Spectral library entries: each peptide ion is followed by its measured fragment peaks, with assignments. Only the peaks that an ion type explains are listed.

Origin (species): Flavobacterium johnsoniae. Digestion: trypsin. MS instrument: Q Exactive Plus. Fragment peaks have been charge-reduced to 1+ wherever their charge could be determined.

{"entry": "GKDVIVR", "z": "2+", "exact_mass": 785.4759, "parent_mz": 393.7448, "mass": [72.081, 84.081, 86.097, 169.097, 175.118, 186.124, 274.186, 283.139, 301.149, 328.187, 365.234, 387.271, 486.340, 601.365], "i": [94, 367, 133, 51, 161, 207, 23, 37, 60, 27, 72, 193, 223, 999], "ann": ["imm. V", "imm. K-NH3", "imm. L/I", "b2-NH3+", "y1+", "b2+", "y2+", "b3-H2O+", "b3+", "DVI internal", "y6++", "y3+", "y4+", "y5+"]}
Match confidence: 99%

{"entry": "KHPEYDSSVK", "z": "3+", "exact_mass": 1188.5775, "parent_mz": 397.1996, "mass": [84.081, 129.102, 130.086, 136.076, 147.113, 199.108, 227.102, 249.134, 266.159, 420.243, 475.229, 505.191, 535.274, 698.338], "i": [944, 989, 351, 999, 719, 143, 140, 518, 154, 269, 288, 111, 273, 184], "ann": ["imm. K-NH3", "y1-H2O+", "y1-NH3+", "imm. Y", "y1+", "PE-CO internal", "PE internal", "b2-NH3+", "b2+", "y4+", "b4-NH3+", "PEYD internal", "y5+", "y6+"]}
Match confidence: 99%

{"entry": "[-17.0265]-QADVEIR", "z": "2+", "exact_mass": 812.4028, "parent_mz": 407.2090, "mass": [72.081, 84.045, 86.097, 88.040, 155.081, 158.092, 175.119, 183.076, 288.202, 298.103, 399.232, 417.244, 516.308], "i": [795, 74, 999, 84, 115, 40, 209, 59, 384, 47, 72, 348, 83], "ann": ["imm. V", "a1+", "imm. L/I", "imm. D", "a2+", "y1-NH3+", "y1+", "b2+", "y2+", "b3+", "y3-H2O+", "y3+", "y4+"]}
Match confidence: 99%